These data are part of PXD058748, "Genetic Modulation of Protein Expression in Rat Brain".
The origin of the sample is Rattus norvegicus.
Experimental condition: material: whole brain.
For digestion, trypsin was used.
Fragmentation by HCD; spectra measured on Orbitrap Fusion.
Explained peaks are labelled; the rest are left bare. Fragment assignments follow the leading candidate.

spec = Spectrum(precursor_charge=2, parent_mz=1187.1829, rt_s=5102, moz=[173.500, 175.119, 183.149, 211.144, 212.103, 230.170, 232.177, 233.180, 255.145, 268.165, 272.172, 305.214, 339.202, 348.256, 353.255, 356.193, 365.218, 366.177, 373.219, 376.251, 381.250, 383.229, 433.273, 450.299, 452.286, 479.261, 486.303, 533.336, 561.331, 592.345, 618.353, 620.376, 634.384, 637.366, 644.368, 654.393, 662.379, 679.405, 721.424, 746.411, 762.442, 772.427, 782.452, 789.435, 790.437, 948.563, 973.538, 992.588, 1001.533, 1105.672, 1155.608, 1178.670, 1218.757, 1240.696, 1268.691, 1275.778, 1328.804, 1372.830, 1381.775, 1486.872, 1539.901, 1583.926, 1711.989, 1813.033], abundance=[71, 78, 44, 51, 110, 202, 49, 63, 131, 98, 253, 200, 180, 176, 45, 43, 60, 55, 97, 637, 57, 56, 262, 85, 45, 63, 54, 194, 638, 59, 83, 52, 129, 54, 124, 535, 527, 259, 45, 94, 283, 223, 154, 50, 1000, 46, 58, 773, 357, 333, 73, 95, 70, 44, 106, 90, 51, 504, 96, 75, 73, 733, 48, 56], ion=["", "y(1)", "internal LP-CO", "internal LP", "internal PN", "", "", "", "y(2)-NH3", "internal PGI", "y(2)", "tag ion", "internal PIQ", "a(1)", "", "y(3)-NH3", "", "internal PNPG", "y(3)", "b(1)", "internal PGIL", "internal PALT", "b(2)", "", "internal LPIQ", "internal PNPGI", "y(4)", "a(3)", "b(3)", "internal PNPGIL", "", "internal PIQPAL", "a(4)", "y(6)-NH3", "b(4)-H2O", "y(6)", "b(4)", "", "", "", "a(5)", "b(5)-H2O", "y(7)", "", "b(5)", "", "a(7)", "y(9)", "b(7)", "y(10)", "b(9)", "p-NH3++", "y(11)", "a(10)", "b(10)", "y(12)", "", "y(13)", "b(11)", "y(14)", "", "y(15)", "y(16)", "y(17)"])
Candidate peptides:
- [TMTpro]-AGQTQPNPGILPIQPALTPR (99%)
Backbone bonds with an ion: 17 of 19
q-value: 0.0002
Observed mass: 2372.351 Da
Order not shown by the fragments: P12-I13, P15-A16